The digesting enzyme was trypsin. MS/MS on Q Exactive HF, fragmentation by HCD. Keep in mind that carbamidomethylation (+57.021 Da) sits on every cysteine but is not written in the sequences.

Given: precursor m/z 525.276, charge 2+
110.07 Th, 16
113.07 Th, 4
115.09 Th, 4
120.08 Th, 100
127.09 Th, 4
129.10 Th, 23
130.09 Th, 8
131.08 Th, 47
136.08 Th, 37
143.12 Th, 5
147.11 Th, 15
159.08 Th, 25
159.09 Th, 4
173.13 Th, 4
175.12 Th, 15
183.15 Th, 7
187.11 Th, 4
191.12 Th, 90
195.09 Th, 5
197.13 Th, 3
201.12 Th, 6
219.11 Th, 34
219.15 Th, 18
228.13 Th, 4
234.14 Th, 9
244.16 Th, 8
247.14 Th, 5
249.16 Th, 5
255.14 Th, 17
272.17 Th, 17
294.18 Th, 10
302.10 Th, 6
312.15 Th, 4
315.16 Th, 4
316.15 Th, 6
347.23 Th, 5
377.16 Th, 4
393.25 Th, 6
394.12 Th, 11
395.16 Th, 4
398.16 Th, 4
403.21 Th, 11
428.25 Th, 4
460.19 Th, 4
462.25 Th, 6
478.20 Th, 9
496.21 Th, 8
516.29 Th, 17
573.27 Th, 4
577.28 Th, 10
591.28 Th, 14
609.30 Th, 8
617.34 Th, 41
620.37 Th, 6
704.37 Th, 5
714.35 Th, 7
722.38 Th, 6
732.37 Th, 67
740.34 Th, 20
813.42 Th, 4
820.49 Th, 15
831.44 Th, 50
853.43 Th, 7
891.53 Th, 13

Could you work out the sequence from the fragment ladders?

The neutral mass calculated from the precursor m/z 525.276 and charge 2+ is 1048.537 Da.

From a start of water plus a proton (19.018), the y ions read from the C-terminal end:
y1 175.12: +156.10 = R
y2 272.17: +97.05 = P
y3 403.21: +131.04 = M
y4 516.29: +113.08 = L/I
y5 617.34: +101.05 = T
y6 732.37: +115.03 = D
y7 831.44: +99.07 = V
Mass difference, last y ion to MH+: 218.10 = tentatively A + F, order unknown

Partial sequence: <gap 218.10>VDTLMPR. L is written for L/I.

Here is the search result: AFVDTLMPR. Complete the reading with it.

218.10: AF, 218.106 by calculation
Whole peptide: calculated 1048.538 Da, measured 1048.537.

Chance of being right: 0.99
Fragment matches: immonium F = 120.08, y1 = 175.12, a2 = 191.12, b2 = 219.11, int(FV-CO) = 219.15, int(FV) = 247.14, y2-NH3 = 255.14, y2 = 272.17, int(VDT) = 316.15, y3 = 403.21, y4 = 516.29, y5 = 617.34, y6-H2O = 714.35, y6 = 732.37, y7-H2O = 813.42, y7 = 831.44